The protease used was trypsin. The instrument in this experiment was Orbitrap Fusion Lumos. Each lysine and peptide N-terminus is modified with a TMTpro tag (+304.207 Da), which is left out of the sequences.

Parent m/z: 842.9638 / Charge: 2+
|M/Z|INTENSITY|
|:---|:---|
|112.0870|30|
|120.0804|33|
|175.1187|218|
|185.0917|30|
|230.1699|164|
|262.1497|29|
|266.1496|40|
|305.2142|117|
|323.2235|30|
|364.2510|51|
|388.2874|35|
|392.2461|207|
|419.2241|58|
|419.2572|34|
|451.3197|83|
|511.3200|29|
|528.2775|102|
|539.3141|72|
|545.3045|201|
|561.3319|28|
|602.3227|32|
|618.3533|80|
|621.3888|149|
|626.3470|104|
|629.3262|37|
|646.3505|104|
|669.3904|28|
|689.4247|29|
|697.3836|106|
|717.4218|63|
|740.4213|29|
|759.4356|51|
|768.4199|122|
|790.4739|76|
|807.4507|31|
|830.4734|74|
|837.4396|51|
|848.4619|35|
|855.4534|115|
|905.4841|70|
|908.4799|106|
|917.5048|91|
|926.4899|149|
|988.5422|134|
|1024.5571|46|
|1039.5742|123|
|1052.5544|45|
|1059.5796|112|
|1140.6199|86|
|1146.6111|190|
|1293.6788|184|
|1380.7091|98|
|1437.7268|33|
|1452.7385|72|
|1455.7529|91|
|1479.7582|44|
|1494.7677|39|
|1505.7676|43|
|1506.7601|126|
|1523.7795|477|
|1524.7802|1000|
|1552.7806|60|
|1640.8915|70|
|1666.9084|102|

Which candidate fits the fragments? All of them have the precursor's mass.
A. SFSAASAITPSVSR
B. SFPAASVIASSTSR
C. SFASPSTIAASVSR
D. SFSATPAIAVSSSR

A, namely SFSAASAITPSVSR.

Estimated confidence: secure
Annotation:
m/z 175.1187: y1
m/z 262.1497: y2
m/z 545.3045: y5
m/z 646.3505: y6
m/z 759.4356: y7
m/z 830.4734: y8
m/z 917.5048: y9
m/z 988.5422: y10
m/z 1059.5796: y11
m/z 1146.6111: y12
m/z 1293.6788: y13
m/z 392.2461: b1
m/z 539.3141: b2
m/z 626.3470: b3
m/z 697.3836: b4
m/z 768.4199: b5
m/z 855.4534: b6
m/z 926.4899: b7
m/z 1039.5742: b8
m/z 1140.6199: b9
m/z 528.2775: y5-NH3
m/z 629.3262: y6-NH3
m/z 837.4396: b6-H2O
m/z 908.4799: b7-H2O
m/z 364.2510: a1
m/z 511.3200: a2
m/z 669.3904: a4
m/z 740.4213: a5
m/z 185.0917: internal PS
m/z 112.0870: imm(R-NH3)
m/z 120.0804: imm(F)
m/z 305.2142: intact tag